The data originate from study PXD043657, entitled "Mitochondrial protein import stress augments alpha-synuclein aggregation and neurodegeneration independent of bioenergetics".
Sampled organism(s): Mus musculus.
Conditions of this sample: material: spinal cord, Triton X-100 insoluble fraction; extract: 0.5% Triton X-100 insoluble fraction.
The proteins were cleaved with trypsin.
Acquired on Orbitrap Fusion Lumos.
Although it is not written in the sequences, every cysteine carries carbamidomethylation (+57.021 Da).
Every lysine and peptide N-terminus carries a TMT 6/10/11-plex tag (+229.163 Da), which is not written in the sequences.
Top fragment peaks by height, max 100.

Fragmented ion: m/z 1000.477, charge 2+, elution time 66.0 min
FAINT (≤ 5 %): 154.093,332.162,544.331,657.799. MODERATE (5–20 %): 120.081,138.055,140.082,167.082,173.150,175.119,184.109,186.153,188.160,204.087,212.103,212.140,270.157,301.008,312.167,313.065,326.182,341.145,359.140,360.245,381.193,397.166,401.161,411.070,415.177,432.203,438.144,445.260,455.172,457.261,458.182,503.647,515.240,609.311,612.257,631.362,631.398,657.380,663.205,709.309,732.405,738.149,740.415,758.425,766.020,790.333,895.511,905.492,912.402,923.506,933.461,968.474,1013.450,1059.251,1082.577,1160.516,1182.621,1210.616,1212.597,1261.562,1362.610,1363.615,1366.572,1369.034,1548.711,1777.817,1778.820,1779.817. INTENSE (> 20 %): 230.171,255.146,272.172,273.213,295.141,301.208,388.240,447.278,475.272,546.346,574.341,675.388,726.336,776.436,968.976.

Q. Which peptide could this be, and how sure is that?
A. ASSVTTFTGEPNM[Oxidation]CPR (99%)

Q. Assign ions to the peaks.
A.
* 120.081 = F immonium
* 175.119 = y1
* 184.109 = internal-PN-28
* 212.103 = internal-PN
* 230.171 = intact tag
* 255.146 = y2-17
* 272.172 = y2
* 273.213 = a1
* 301.208 = b1
* 341.145 = internal-EPN
* 359.140 = internal-PNM[Oxidation]
* 360.245 = a2
* 388.240 = b2
* 415.177 = y3-17
* 432.203 = y3
* 447.278 = a3
* 457.261 = b3-18
* 475.272 = b3
* 515.240 = y4-64
* 546.346 = a4
* 574.341 = b4
* 657.380 = b5-18
* 675.388 = b5
* 726.336 = y6-64
* 758.425 = b6-18
* 776.436 = b6
* 790.333 = y6
* 895.511 = a7
* 905.492 = b7-18
* 912.402 = y8-64
* 923.506 = b7
* 968.474 = precursor-64^2+
* 968.976 = precursor-64^2+ iso1
* 1013.450 = y9-64
* 1160.516 = y10-64
* 1182.621 = a10
* 1210.616 = b10
* 1261.562 = y11-64
* 1362.610 = y12-64
* 1363.615 = y12-64 iso1
* 1548.711 = y14-64